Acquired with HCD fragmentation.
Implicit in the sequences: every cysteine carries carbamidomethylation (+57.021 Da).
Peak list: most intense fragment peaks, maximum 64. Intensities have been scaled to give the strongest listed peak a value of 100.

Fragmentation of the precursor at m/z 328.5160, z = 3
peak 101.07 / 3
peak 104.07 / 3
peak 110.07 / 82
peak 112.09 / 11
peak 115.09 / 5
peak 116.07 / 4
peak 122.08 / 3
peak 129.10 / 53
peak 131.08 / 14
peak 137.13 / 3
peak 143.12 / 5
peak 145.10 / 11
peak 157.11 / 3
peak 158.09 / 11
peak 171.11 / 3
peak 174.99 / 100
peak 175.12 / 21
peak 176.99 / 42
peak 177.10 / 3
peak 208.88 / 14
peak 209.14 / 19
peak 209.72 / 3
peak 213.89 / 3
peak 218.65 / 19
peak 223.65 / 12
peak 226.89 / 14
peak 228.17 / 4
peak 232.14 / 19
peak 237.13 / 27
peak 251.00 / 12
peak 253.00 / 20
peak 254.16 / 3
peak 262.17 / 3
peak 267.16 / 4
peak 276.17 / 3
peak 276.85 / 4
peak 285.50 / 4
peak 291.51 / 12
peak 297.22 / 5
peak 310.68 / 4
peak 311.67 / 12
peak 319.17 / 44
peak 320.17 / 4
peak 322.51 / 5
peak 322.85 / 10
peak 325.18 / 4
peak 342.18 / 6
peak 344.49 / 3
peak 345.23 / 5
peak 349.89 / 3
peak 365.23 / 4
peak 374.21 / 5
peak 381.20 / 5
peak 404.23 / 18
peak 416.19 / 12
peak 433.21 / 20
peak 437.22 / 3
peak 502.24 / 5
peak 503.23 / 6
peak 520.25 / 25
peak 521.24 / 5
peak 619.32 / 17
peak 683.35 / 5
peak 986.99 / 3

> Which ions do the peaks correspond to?
y1 +R 175.12; y2 +G 232.14; y3 +S 319.17; y4 +N 433.21; y5 +S 520.25; y6 +V 619.32; y7^2 +K 374.21; b2 +HV 237.13; b3 +K 365.23; b5^2 +VS 276.17; y1-18 157.11; y1-17 158.09; y4-17 416.19; y5-18 502.24; y5-17 503.23; b4-18^2 223.65; b5-18^2 267.16; a2 209.14; precursor-18^3 322.51; precursor-17^3 322.85; internal VK 228.17; immonium H 110.07; immonium R-17 112.09

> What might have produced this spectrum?
* HVKVSNSGR, near certain, 99%

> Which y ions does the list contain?
y1, y2, y3, y4, y5, y6 and y7.

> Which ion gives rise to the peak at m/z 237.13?
Assignment for m/z 237.13: b2, i.e. the first 2 residues (HV), charge 1+.

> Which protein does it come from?
Proline-rich protein 15-like protein (PRR15L, Q9BU68), residues 67 to 75.